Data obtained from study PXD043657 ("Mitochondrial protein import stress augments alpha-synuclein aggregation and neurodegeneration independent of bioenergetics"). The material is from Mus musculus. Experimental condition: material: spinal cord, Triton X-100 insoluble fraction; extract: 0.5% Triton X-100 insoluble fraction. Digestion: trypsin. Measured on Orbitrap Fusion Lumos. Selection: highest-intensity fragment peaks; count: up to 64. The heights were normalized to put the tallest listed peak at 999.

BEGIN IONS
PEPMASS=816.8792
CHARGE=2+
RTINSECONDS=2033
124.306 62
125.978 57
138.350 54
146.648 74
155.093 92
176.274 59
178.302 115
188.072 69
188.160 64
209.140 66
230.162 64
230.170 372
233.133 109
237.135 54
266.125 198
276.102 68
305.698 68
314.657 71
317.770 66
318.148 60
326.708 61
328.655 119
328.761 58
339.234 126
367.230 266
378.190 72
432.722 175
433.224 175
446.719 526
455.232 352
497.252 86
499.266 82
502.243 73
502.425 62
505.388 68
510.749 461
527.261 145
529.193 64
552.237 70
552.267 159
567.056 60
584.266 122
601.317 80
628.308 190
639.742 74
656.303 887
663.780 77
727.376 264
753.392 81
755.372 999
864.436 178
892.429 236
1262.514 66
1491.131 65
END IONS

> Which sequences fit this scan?
(tmt)-HC(cam)EVHQM(ox)IGNY
Match probability: 0.99
Not ruled out: none in contention

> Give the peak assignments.
internal VH-28 (209.140) | tag ion (230.170) | internal VH (237.135) | internal HQ (266.125) | internal QM(ox) (276.102) | internal M(ox)IG (318.148) | a1 (339.234) | b1 (367.230) | b5^2 (446.719) | a2 (499.266) | b6^2 (510.749) | b2 (527.261) | b7^2 (584.266) | a3 (628.308) | b3 (656.303) | a4 (727.376) | b4 (755.372) | a5 (864.436) | b5 (892.429)

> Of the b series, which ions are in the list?
b1, b2, b3, b4, b5, b6 and b7.

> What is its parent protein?
Glycerophosphocholine cholinephosphodiesterase ENPP6 (Enpp6, Q8BGN3), residues 83 to 93.